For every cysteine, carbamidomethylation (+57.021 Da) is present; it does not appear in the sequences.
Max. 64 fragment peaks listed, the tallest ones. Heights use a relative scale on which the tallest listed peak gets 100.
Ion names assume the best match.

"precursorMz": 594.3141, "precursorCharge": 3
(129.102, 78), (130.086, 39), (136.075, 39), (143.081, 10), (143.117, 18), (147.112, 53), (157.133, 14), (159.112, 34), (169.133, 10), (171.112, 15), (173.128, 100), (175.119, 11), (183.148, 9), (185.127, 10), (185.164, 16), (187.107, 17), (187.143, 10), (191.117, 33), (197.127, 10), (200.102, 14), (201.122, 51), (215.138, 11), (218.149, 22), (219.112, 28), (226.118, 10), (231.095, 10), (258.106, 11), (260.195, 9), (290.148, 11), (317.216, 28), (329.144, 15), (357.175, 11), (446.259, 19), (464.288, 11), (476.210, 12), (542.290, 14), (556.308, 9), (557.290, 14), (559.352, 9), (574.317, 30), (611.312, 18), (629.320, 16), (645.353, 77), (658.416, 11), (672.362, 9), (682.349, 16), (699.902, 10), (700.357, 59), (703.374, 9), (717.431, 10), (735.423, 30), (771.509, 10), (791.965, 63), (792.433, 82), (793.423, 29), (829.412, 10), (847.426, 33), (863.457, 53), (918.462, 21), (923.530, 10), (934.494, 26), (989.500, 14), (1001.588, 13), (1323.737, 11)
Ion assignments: y1 147.112, y2 218.149, y3 317.216, y3++ 159.112, y4 446.259, y5 574.317, y6 645.353, y8 863.457, y9 934.494, b6 542.290, b7 629.320, b8 700.357, b9 847.426, b10 918.462, b11 989.500, y1-H2O 129.102, y1-NH3 130.086, y2-NH3 201.122, y5-H2O 556.308, y5-NH3 557.290, b2-H2O 226.118, b7-H2O 611.312, b8-H2O 682.349, b9-H2O 829.412, a8 672.362, AA internal 143.081, VA-CO internal 143.117, VA internal 171.112, AF-CO internal 191.117, AQ internal 200.102, AF internal 219.112, QE internal 258.106, AFA internal 290.148, AQE internal 329.144, QEV internal 357.175, FAQE internal 476.210
What it could be: {"DKVAGASAFAAFAQEVAK": "99%"}
Calculated mass: 1779.9155 Da
Share of listed intensity explained: 62%
Backbone bonds with an ion: 12 of 17
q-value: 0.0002

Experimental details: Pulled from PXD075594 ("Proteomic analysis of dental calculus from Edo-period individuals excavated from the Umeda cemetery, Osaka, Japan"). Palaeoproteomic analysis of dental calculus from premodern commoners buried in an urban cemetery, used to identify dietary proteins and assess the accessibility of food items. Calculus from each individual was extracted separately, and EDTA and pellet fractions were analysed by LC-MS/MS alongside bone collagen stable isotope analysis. Calculus (<10 mg) decalcified with EDTA (Tryps-IN protocol); EDTA supernatant and washed pellet fractions digested with trypsin and Lys-C, C18 StageTip cleanup; LC-MS/MS on Orbitrap Q Exactive Plus. The enzyme used for digestion was trypsin. Spectra from Q Exactive Plus, fragmentation method HCD.